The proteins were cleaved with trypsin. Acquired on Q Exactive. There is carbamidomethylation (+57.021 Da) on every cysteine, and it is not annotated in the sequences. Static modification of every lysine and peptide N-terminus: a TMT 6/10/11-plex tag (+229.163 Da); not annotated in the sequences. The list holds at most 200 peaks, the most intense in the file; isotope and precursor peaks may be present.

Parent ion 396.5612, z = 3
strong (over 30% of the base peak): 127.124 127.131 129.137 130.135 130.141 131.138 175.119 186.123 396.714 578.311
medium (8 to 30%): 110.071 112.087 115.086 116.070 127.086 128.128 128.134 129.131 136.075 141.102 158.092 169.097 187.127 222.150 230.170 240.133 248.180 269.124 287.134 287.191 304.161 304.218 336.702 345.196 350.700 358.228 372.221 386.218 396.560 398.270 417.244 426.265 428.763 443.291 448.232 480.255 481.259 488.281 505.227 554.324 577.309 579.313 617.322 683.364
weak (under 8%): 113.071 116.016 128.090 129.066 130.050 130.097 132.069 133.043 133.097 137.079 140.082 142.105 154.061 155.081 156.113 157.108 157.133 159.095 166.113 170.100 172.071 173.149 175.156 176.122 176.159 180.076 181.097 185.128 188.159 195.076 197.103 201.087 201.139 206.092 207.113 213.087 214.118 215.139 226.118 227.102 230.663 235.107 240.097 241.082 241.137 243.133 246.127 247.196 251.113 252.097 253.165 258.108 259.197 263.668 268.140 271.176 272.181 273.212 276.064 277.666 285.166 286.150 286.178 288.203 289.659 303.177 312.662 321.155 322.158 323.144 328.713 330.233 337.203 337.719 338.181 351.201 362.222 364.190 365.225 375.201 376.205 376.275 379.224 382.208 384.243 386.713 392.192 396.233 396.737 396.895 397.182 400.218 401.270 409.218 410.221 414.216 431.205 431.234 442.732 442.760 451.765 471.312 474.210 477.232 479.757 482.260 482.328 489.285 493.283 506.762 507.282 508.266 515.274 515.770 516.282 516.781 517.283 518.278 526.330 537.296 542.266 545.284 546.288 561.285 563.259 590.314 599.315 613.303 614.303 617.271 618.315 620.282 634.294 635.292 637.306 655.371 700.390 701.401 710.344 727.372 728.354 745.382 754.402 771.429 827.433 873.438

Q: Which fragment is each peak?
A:
y1 +R: 175.119
y2 +E: 304.161
y3 +L: 417.244
y4 +A: 488.281
y5 +E: 617.322
y6 +Q: 745.382
b1 +G: 287.191
b2 +R: 443.291
b2++: 222.150
b3++ +Q: 286.178
b4 +E: 700.390
b4++: 350.700
b5 +A: 771.429
b5++: 386.218
b6++ +L: 442.760
b7++ +E: 507.282
y1-H2O: 157.108
y1-NH3: 158.092
y2-H2O: 286.150
y2-NH3: 287.134
y3-NH3: 400.218
y5-H2O: 599.315
y6-H2O: 727.372
y6-NH3: 728.354
y6-H2O++: 364.190
y7-NH3++: 442.732
b2-NH3: 426.265
b3-NH3: 554.324
b3-NH3++: 277.666
b4-NH3: 683.364
b5-NH3: 754.402
a1: 259.197
p+++: 396.560
R-NH3 immonium: 112.087
cleaved tag: 230.170
tag reporter: 127.124
tag reporter: 127.131
tag reporter: 128.128
tag reporter: 128.134
tag reporter: 129.131
tag reporter: 129.137
tag reporter: 130.135
tag reporter: 130.141
tag reporter: 131.138
y1-NH3 13C: 159.095
y1 13C: 176.122
b4++ 13C: 351.201
p+++ 13C: 396.895
y4 13C: 489.285

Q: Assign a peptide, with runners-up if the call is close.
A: GRQEALER (confidence 0.99)